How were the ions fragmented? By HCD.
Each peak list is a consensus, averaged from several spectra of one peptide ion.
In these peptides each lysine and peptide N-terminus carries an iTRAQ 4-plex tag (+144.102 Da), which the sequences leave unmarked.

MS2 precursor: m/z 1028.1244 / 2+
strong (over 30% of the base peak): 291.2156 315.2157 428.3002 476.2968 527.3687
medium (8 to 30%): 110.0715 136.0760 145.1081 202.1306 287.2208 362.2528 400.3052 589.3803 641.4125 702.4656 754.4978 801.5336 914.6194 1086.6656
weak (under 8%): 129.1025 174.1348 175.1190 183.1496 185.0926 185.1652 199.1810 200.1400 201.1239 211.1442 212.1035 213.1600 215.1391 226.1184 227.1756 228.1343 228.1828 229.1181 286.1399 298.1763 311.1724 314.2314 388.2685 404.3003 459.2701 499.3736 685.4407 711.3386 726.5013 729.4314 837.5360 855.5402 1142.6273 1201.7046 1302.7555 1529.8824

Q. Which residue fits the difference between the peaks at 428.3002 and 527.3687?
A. Between the peaks lies a gap of 99.0685, matching valine (V), for which the residue mass is 99.0684.

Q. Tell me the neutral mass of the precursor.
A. The expression (m/z − 1.00728) × 2 evaluates to 2054.234 Da.

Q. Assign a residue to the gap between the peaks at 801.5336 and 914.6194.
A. The gap is 113.0858, which matches leucine or isoleucine (L/I), residue mass 113.0841.

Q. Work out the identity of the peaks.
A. 145.1081: cleaved tag, 174.1348: a1, 185.1652: internal IV-28, 199.1810: internal II-28, 200.1400: internal LN-28, 201.1239: internal DI-28, 202.1306: b1, 213.1600: internal IV, 215.1391: internal LT, 227.1756: internal II, 228.1343: internal LN, 229.1181: internal DI, 286.1399: internal GDI, 287.2208: a2, 291.2156: y1, 315.2157: b2, 362.2528: y2, 400.3052: a3, 428.3002: b3, 459.2701: y3-17, 476.2968: y3, 499.3736: a4, 527.3687: b4, 589.3803: y4, 641.4125: b6, 685.4407: y5-17, 702.4656: y5, 726.5013: a7, 754.4978: b7, 801.5336: y6, 837.5360: b8-18, 855.5402: b8, 914.6194: y7, 1086.6656: y9

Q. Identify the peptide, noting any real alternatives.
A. GIIVGGLTNGDIVLLNAK
Confidence: very high